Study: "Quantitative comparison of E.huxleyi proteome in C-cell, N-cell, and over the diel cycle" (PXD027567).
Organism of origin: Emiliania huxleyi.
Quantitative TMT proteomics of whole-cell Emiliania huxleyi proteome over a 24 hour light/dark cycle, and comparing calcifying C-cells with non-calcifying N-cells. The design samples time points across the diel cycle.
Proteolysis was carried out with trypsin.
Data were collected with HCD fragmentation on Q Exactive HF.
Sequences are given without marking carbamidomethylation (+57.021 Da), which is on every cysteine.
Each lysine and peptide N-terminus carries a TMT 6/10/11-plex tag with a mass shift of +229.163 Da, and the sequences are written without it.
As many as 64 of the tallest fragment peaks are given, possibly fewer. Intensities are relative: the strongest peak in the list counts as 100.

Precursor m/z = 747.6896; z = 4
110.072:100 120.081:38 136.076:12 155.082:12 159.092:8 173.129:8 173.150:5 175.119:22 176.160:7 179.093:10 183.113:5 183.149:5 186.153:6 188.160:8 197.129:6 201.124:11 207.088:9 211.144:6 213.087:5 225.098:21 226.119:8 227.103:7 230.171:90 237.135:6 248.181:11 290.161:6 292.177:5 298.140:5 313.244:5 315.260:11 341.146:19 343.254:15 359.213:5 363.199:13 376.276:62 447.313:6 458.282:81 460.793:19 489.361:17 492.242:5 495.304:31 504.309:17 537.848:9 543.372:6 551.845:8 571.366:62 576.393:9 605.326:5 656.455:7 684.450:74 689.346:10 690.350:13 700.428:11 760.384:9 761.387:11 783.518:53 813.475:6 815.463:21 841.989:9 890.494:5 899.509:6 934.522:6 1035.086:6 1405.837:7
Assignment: IDILVHSLANGPEVQKPLLETSR
Certainty: very strong
Molecular formula: C128[13C]8H229N33[15N]2O39
Share of listed intensity explained: 70%
Cleavages seen: 16 of 22
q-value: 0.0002
Organism: Emiliania huxleyi
Observed mass: 2986.729 Da
Order taken from the database: A9-N10, P12-E13, V14-K16, P17-L18, T21-S22
Ions assigned:
m/z 110.072: H immonium
m/z 230.171: intact tag
m/z 458.282: b2
m/z 684.450: b4
m/z 571.366: b3
m/z 783.518: b5
m/z 495.304: b7-H2O++
m/z 175.119: y1
m/z 225.098: int. HS
m/z 815.463: y7
m/z 460.793: b6++
m/z 504.309: b7++
m/z 343.254: b1
m/z 363.199: y3
m/z 155.082: int. GP
m/z 315.260: a1
m/z 201.124: int. SL
m/z 700.428: y10++
m/z 841.989: y13++
m/z 207.088: int. HS-H2O
m/z 551.845: b8-H2O++
m/z 173.129: int. SL-CO
m/z 227.103: int. PE
m/z 656.455: a4
m/z 899.509: b15-H2O++
m/z 543.372: a3
m/z 813.475: y12++
m/z 237.135: int. VH
m/z 934.522: y15++
m/z 211.144: int. PL
m/z 183.113: int. SL-H2O
m/z 492.242: y4
m/z 890.494: y14-NH3++
m/z 605.326: y5
m/z 183.149: int. PL-CO